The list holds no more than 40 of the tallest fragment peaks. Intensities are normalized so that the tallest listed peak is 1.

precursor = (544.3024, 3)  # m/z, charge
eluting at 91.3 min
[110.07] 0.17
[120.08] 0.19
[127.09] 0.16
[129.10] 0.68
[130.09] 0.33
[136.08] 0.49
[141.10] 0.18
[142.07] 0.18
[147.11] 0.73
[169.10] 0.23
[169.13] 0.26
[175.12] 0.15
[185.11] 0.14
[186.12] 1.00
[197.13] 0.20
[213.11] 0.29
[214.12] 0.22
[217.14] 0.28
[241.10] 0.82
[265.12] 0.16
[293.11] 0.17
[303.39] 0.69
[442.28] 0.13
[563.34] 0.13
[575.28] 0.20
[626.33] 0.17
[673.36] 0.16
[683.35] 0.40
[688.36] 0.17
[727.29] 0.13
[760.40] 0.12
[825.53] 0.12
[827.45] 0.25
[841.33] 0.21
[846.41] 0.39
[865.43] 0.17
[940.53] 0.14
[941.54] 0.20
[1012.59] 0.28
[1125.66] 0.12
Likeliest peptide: NVEYLAESIHKVTK
Confidence: 0.90
Calculated mass: 1629.8726 Da | Mass error: +7.8 ppm | Matched intensity: 39% | Bond coverage: 5 of 13 | Measured neutral mass: 1629.885 Da
Assigned peaks:
[110.07] 0.17 (immonium H)
[120.08] 0.19 (none)
[127.09] 0.16 (none)
[129.10] 0.68 (y1-H2O+)
[130.09] 0.33 (y1-NH3+)
[136.08] 0.49 (immonium Y)
[141.10] 0.18 (none)
[142.07] 0.18 (none)
[147.11] 0.73 (y1+)
[169.10] 0.23 (none)
[169.13] 0.26 (none)
[175.12] 0.15 (none)
[185.11] 0.14 (none)
[186.12] 1.00 (a2+)
[197.13] 0.20 (none)
[213.11] 0.29 (none)
[214.12] 0.22 (b2+)
[217.14] 0.28 (none)
[241.10] 0.82 (none)
[265.12] 0.16 (none)
[293.11] 0.17 (none)
[303.39] 0.69 (none)
[442.28] 0.13 (none)
[563.34] 0.13 (y10++)
[575.28] 0.20 (none)
[626.33] 0.17 (none)
[673.36] 0.16 (none)
[683.35] 0.40 (none)
[688.36] 0.17 (none)
[727.29] 0.13 (none)
[760.40] 0.12 (none)
[825.53] 0.12 (none)
[827.45] 0.25 (none)
[841.33] 0.21 (none)
[846.41] 0.39 (none)
[865.43] 0.17 (none)
[940.53] 0.14 (none)
[941.54] 0.20 (y8+)
[1012.59] 0.28 (y9+)
[1125.66] 0.12 (y10+)

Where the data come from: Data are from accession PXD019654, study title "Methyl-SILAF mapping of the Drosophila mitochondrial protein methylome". Sample species: Drosophila melanogaster. Proteins were subjected to digestion with trypsin. MS/MS fragmentation: HCD.